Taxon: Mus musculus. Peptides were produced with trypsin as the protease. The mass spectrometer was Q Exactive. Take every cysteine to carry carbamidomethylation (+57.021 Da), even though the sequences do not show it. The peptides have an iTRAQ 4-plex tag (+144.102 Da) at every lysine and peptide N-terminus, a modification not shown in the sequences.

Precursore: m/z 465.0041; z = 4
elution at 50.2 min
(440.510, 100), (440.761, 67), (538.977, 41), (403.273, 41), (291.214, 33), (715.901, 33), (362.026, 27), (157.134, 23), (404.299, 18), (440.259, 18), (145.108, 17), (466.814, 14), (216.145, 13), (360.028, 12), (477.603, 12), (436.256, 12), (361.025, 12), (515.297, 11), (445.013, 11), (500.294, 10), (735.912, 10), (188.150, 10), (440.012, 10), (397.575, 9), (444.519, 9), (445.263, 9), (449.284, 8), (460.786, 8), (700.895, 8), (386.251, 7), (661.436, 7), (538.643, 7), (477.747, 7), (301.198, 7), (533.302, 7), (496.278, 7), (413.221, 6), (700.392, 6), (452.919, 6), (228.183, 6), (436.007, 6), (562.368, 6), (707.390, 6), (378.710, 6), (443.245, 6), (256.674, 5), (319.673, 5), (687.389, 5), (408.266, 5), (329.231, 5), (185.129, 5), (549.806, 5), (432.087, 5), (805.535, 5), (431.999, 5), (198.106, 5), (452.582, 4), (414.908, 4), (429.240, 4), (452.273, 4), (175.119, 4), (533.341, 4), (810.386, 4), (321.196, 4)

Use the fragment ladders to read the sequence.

The precursor sits at m/z 465.0041 with charge 4+, so the neutral mass is 1855.987 Da.

y series, read from the C-terminus, beginning at water plus a proton (19.018):
y1 291.214: +272.196 = K(+144.10)
y2 404.299: +113.085 = L/I
y3 533.341: +129.042 = E
y4 805.535: +272.194 = K(+144.10)
From the final y ion to the full peptide (MH+): 1051.46 = a gap, not read here

b series, read from the N-terminus, starting from a proton (1.007):
b1 216.145: +215.138 = A with the terminal +144.10
b2 329.231: +113.086 = L/I
b3 386.251: +57.020 = G
b4 500.294: +114.043 = N

b 500.294 plus y 805.535 differs from the neutral mass plus two protons by 552.17 = a gap, not read here

These steps get as far as ALGN(552.17 Da)KELK, leaving the gaps open. Leu and Ile weigh the same, so both are written L.

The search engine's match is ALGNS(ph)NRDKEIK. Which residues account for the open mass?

S(ph)NRD weighs 552.169, for the gap of 552.17.
The whole peptide comes to 1855.988 Da, against 1855.987 measured.

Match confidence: very high, 99%
Fragment annotation: 145.108 is whole tag | 188.150 is a1 | 216.145 is b1 | 291.214 is y1 | 329.231 is b2 | 386.251 is b3 | 397.575 is y7^3 | 403.273 is y4^2 | 404.299 is y2 | 440.510 is prec-98^4 | 440.761 is prec-98^4 M+1 | 452.273 is y5-17^2 | 460.786 is y5^2 | 477.747 is b8-98^2 | 500.294 is b4 | 533.341 is y3 | 687.389 is y9-98^2 | 715.901 is y10-98^2 | 805.535 is y4